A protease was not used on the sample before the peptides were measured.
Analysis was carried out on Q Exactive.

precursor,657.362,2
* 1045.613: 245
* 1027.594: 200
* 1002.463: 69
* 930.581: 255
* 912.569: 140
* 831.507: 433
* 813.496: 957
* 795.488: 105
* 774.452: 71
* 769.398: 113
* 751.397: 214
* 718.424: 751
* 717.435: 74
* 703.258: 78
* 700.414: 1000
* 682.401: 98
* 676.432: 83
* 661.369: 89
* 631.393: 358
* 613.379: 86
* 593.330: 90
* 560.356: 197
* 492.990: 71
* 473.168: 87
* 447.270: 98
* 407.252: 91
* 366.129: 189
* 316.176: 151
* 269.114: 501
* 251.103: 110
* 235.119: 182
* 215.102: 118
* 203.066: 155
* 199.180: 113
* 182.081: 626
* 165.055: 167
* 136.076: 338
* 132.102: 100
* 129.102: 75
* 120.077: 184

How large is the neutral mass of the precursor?
1312.709 Da, the result of (m/z minus 1.00728) times 2.

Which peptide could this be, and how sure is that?
HPVILASIVDSY (confidence 99%)

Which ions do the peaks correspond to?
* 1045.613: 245 [b10]
* 1027.594: 200 [b10-H2O]
* 1002.463: 69 [?]
* 930.581: 255 [b9]
* 912.569: 140 [b9-H2O]
* 831.507: 433 [b8]
* 813.496: 957 [b8-H2O]
* 795.488: 105 [?]
* 774.452: 71 [?]
* 769.398: 113 [?]
* 751.397: 214 [?]
* 718.424: 751 [b7]
* 717.435: 74 [?]
* 703.258: 78 [?]
* 700.414: 1000 [b7-H2O]
* 682.401: 98 [?]
* 676.432: 83 [?]
* 661.369: 89 [?]
* 631.393: 358 [b6]
* 613.379: 86 [b6-H2O]
* 593.330: 90 [?]
* 560.356: 197 [b5]
* 492.990: 71 [?]
* 473.168: 87 [?]
* 447.270: 98 [b4]
* 407.252: 91 [b8-H2O++]
* 366.129: 189 [y3-H2O]
* 316.176: 151 [b3-H2O]
* 269.114: 501 [y2]
* 251.103: 110 [y2-H2O]
* 235.119: 182 [b2]
* 215.102: 118 [int. VD]
* 203.066: 155 [int. DS]
* 199.180: 113 [?]
* 182.081: 626 [y1]
* 165.055: 167 [?]
* 136.076: 338 [imm. Y]
* 132.102: 100 [?]
* 129.102: 75 [?]
* 120.077: 184 [?]

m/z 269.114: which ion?
m/z 269.114 represents y2, namely the last 2 residues (SY), charge 1+.

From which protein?
Eukaryotic translation initiation factor 3 subunit F (EIF3F, O00303), residues 95 to 106.

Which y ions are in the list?
y1 and y2.

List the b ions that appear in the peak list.
b2, b4, b5, b6, b7, b8, b9 and b10.